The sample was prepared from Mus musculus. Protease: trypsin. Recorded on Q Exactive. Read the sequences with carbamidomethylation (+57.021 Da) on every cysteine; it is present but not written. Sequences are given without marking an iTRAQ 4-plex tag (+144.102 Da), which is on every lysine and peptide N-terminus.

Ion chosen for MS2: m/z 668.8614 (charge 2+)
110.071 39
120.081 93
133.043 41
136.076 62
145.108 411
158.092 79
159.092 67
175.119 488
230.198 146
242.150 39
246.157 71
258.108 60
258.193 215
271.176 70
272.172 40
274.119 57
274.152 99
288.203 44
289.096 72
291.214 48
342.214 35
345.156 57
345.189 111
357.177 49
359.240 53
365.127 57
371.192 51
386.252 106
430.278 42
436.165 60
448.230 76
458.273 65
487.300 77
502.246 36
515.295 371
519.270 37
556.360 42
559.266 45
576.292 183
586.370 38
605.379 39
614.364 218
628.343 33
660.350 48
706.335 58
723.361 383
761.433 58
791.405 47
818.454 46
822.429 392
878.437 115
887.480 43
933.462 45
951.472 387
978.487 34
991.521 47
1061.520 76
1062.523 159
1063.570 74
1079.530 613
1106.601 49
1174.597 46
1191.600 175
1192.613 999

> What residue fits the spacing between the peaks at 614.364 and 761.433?
Observed difference: 147.069. Matching residue: phenylalanine (F). Residue mass: 147.068.

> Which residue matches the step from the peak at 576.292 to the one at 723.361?
They sit 147.069 apart, and that matches phenylalanine (F) (residue mass 147.068).

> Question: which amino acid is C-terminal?
Arginine (R)

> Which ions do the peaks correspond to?
  175.119 y1
  288.203 y2
  359.240 y3
  519.270 y4
  576.292 y5
  723.361 y6
  822.429 y7
  951.472 y8
  1079.530 y9
  258.193 b1
  386.252 b2
  515.295 b3
  614.364 b4
  761.433 b5
  818.454 b6
  978.487 b7
  158.092 y1-NH3
  271.176 y2-NH3
  342.214 y3-NH3
  502.246 y4-NH3
  559.266 y5-NH3
  706.335 y6-NH3
  933.462 y8-H2O
  1061.520 y9-H2O
  230.198 a1
  487.300 a3
  586.370 a4
  660.350 p-NH3++
  258.108 int(QE)
  289.096 int(GCA)
  357.177 int(QEV)
  365.127 int(FGC)
  436.165 int(FGCA)
  120.081 F immonium
  133.043 C(cam) immonium
  145.108 cleaved tag

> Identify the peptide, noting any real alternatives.
LQEVFGCAIR
Reliability: firm

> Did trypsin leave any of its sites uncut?
No missed cleavages.

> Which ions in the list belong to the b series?
b1, b2, b3, b4, b5, b6 and b7.